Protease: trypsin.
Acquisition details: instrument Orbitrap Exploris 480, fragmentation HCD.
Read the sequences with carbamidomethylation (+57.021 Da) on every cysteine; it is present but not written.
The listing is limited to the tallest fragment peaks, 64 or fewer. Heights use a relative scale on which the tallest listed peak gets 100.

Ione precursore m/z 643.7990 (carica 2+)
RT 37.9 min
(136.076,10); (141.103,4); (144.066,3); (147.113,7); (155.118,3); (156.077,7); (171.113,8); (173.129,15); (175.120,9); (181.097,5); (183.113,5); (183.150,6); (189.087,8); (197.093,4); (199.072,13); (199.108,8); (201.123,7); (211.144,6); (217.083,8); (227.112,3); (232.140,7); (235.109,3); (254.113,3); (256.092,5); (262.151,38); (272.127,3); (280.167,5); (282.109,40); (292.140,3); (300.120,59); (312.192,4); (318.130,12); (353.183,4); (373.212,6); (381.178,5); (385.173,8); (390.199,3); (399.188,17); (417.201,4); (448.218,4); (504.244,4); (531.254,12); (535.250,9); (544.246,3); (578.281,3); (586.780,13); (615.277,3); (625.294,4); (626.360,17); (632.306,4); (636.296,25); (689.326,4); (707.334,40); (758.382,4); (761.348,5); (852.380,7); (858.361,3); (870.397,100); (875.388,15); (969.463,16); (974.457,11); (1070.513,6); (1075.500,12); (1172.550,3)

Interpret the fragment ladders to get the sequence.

Since the precursor at m/z 643.7990 has charge 2+, its neutral mass is 1285.583 Da.

Starting from water plus a proton (19.018), the y series reads from the C-terminus:
y1 175.120: +156.102 = R
y2 262.151: +87.031 = S
y? 448.218: +186.067 = a mass that would fit W, or A + D, or E + G
y? 535.250: +87.032 = S
y? 636.296: +101.046 = T
y? 707.334: +71.038 = A
y? 870.397: +163.063 = Y
y? 969.463: +99.066 = V
y? 1070.513: +101.050 = T
Remainder from the last y ion to MH+: 216.08 = a mass that would fit D + T, or E + S

b-ion series, N-terminus onward, starting at 1.007 (a proton):
b2 217.083: +216.076 = a mass that would fit D + T, or E + S
b3 318.130: +101.047 = T
b4 417.201: +99.071 = V

These steps get as far as {216.076}TVYATS{186.067}SR, leaving the gaps open.

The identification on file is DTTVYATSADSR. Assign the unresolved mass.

- DT: calculated 216.075, observed 216.076
- AD: calculated 186.064, observed 186.067
Total: 1285.579 Da calculated, 1285.583 Da from the precursor.

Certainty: 0.99
Peak annotations: imm. Y at 136.076, internal-TV-CO at 173.129, y1 at 175.120, internal-TV-H2O at 183.113, a2 at 189.087, b2-H2O at 199.072, internal-TV at 201.123, b2 at 217.083, internal-YA at 235.109, y2 at 262.151, b3-H2O at 300.120, b3 at 318.130, b4-H2O at 399.188, b4 at 417.201, y4 at 448.218, y5 at 535.250, y6 at 636.296, y7-H2O at 689.326, y7 at 707.334, y8-H2O at 852.380, y8 at 870.397, y9 at 969.463, y10 at 1070.513